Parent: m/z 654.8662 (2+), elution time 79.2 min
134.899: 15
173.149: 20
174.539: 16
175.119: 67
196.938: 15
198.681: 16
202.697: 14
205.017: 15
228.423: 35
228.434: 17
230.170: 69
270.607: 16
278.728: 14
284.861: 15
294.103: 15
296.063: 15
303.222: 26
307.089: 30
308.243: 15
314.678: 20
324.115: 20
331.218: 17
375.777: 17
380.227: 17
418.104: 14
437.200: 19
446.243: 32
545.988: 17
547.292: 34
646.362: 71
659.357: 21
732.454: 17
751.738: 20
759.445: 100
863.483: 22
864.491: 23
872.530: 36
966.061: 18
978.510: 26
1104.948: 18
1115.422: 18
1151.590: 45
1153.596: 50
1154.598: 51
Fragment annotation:
- 175.119: y1
- 324.115: y2
- 437.200: y3
- 863.483: y7
- 978.510: y8
- 331.218: b1
- 446.243: b2
- 547.292: b3
- 646.362: b4
- 759.445: b5
- 872.530: b6
- 307.089: y2-NH3
- 303.222: a1
- 230.170: intact tag
- 864.491: y7 M+1
Interpretation: (tmt)-TDTVLILC(mmts)R, probability 0.99
Molecular formula: C53[13C]4H102N13[15N]O16S2
Calculated monoisotopic mass: 1307.7144 Da
Error: +2.6 ppm
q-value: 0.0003

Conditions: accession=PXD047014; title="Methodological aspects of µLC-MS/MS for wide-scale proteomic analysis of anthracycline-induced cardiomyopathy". Sample organism: Oryctolagus cuniculus. Experimental condition: strain: New Zealand White; material: left ventricular myocardium; tmt channels: daunorubicin-treated and saline control, 3 animals each. The proteins underwent trypsin digestion. Instrument used: Q Exactive. Fragmentation used: HCD.